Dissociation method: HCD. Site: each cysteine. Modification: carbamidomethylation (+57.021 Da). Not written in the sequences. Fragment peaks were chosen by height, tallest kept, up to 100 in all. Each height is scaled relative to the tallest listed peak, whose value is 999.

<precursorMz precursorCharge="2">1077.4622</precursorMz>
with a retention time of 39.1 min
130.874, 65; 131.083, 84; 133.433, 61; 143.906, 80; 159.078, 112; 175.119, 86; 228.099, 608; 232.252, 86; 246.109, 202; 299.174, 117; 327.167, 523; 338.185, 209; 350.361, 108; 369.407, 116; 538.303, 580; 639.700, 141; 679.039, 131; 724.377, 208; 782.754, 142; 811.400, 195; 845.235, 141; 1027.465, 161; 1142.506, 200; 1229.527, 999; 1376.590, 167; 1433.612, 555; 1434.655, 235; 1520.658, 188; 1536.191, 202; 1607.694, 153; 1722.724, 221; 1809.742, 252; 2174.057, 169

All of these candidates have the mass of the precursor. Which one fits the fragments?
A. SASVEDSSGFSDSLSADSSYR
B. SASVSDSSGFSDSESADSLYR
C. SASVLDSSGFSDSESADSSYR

Option: B; peptide: SASVSDSSGFSDSESADSLYR.

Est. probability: 99%
Fragment matches: a2 = 131.083 | b2 = 159.078 | y1 = 175.119 | b3-H2O = 228.099 | b3 = 246.109 | b4-H2O = 327.167 | y2 = 338.185 | y4 = 538.303 | y6 = 724.377 | y7 = 811.400 | y9 = 1027.465 | y10 = 1142.506 | y11 = 1229.527 | y12 = 1376.590 | y13 = 1433.612 | y14 = 1520.658 | y15 = 1607.694 | y16 = 1722.724 | y17 = 1809.742